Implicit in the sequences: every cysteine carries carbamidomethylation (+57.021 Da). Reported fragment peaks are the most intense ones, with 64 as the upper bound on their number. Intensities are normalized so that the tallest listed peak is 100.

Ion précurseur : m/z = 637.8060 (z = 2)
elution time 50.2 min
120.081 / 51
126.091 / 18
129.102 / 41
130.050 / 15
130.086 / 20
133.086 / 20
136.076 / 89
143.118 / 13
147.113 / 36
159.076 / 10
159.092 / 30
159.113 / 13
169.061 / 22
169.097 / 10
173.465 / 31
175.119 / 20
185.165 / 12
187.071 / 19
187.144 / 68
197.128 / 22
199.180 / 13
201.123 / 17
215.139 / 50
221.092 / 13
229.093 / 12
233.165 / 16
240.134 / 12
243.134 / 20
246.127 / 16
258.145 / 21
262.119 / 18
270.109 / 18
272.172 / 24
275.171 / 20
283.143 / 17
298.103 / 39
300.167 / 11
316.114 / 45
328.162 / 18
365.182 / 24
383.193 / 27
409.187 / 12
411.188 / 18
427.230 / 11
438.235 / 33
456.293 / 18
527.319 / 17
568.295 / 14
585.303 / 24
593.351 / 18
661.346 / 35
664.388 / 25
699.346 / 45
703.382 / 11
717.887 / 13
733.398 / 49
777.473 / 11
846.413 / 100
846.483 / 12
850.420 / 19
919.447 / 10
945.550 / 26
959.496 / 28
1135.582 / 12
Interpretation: EGEIFNFYQK 0.99
Mods: none | Molecular formula: C60H83N13O18 | Theoretical neutral mass: 1273.5979 Da | Share of listed intensity explained: 43% | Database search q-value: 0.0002
Assignments:
120.081 / 51 "imm. F"
126.091 / 18 "unassigned"
129.102 / 41 "y1-H2O"
130.050 / 15 "unassigned"
130.086 / 20 "y1-NH3"
133.086 / 20 "unassigned"
136.076 / 89 "imm. Y"
143.118 / 13 "unassigned"
147.113 / 36 "y1"
159.076 / 10 "a2"
159.092 / 30 "unassigned"
159.113 / 13 "unassigned"
169.061 / 22 "b2-H2O"
169.097 / 10 "unassigned"
173.465 / 31 "unassigned"
175.119 / 20 "unassigned"
185.165 / 12 "unassigned"
187.071 / 19 "b2"
187.144 / 68 "unassigned"
197.128 / 22 "unassigned"
199.180 / 13 "unassigned"
201.123 / 17 "unassigned"
215.139 / 50 "unassigned"
221.092 / 13 "unassigned"
229.093 / 12 "unassigned"
233.165 / 16 "unassigned"
240.134 / 12 "unassigned"
243.134 / 20 "unassigned"
246.127 / 16 "unassigned"
258.145 / 21 "y2-NH3"
262.119 / 18 "unassigned"
270.109 / 18 "unassigned"
272.172 / 24 "unassigned"
275.171 / 20 "y2"
283.143 / 17 "unassigned"
298.103 / 39 "b3-H2O"
300.167 / 11 "unassigned"
316.114 / 45 "b3"
328.162 / 18 "unassigned"
365.182 / 24 "unassigned"
383.193 / 27 "unassigned"
409.187 / 12 "int. FNF"
411.188 / 18 "b4-H2O"
427.230 / 11 "unassigned"
438.235 / 33 "y3"
456.293 / 18 "unassigned"
527.319 / 17 "unassigned"
568.295 / 14 "unassigned"
585.303 / 24 "y4"
593.351 / 18 "unassigned"
661.346 / 35 "unassigned"
664.388 / 25 "unassigned"
699.346 / 45 "y5"
703.382 / 11 "unassigned"
717.887 / 13 "unassigned"
733.398 / 49 "unassigned"
777.473 / 11 "unassigned"
846.413 / 100 "y6"
846.483 / 12 "unassigned"
850.420 / 19 "unassigned"
919.447 / 10 "unassigned"
945.550 / 26 "unassigned"
959.496 / 28 "y7"
1135.582 / 12 "unassigned"

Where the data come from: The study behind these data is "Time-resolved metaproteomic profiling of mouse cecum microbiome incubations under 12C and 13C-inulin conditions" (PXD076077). The digesting enzyme was trypsin. The peptide ions were fragmented by HCD; the mass spectrometer was Orbitrap Fusion.